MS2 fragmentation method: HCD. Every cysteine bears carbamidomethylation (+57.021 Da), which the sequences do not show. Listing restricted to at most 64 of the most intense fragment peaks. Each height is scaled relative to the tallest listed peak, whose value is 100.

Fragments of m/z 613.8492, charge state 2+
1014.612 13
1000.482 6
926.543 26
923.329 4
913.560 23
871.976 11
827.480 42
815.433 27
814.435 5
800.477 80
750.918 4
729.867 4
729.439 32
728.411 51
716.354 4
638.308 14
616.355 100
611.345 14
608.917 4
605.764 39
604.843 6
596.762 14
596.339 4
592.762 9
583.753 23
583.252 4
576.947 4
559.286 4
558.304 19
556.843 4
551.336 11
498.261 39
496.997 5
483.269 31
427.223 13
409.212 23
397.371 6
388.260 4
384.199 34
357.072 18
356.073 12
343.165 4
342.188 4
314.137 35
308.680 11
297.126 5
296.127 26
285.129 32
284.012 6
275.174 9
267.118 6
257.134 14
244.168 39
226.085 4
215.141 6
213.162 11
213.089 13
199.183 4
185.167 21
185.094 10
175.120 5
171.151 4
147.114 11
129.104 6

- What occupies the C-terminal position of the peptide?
  Lysine (K)

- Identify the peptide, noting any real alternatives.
  DPTLAIPMIQK
How sure: 99%

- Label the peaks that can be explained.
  {"129.104": "y1-H2O", "147.114": "y1", "185.094": "a2", "213.089": "b2", "215.141": "internal TL", "275.174": "y2", "296.127": "b3-H2O", "308.680": "y5^2", "314.137": "b3", "342.188": "internal IPM", "388.260": "y3", "409.212": "b4-H2O", "427.223": "b4", "498.261": "b5", "604.843": "precursor-H2O^2", "611.345": "b6", "616.355": "y5", "729.439": "y6", "800.477": "y7", "913.560": "y8", "1014.612": "y9"}

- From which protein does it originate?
  G-patch domain and KOW motifs-containing protein (GPKOW, Q92917), residues 125 to 135.

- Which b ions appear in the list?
  b2, b3, b4, b5 and b6.

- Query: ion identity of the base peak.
  mz=616.355; ion=y5; description=the last 5 residues (PMIQK), charge 1+

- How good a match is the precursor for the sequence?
  Computed m/z 613.8443, giving +8.0 ppm error.